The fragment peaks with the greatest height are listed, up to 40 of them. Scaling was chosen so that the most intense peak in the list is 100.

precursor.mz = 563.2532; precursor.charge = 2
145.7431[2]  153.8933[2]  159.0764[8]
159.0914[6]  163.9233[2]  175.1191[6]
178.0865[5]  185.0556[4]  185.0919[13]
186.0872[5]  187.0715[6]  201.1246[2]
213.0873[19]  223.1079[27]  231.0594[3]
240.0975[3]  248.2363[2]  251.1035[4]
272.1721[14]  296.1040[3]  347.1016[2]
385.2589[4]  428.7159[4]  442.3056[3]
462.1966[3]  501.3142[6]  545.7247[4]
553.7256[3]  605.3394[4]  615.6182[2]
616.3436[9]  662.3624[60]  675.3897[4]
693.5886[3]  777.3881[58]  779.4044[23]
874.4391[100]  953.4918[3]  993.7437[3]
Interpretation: DAC[+57.0215]YDVINR
Chance of being right: 90%
Chemical formula: C46H72N14O17S; Monoisotopic mass: 1124.4921 Da; Precursor error: -0.2 ppm; Matched intensity: 14%; Bond coverage: 5 of 8; Source protein: Mitotic checkpoint serine/threonine-protein kinase bub-1 (bub-1, Q21776); Position in protein: 928-936; Species: Caenorhabditis elegans; Residues the ladder does not order: D1-A2, V6-N8
Ions assigned:
a2 159.0764
y1 175.1191
b2 187.0715
b3 347.1016
y4 501.3142
y5 616.3436
y6 779.4044

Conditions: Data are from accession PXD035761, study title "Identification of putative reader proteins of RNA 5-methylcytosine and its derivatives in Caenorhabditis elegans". Biological source: Caenorhabditis elegans. Sample details: material: whole worm lysate, RNA bait pulldown; time: gravid adult; medium: NGM plates with E. coli HB101. Protein cleavage by trypsin. Spectra from Q Exactive. Fragment peaks have been charge-reduced to 1+ wherever their charge could be determined.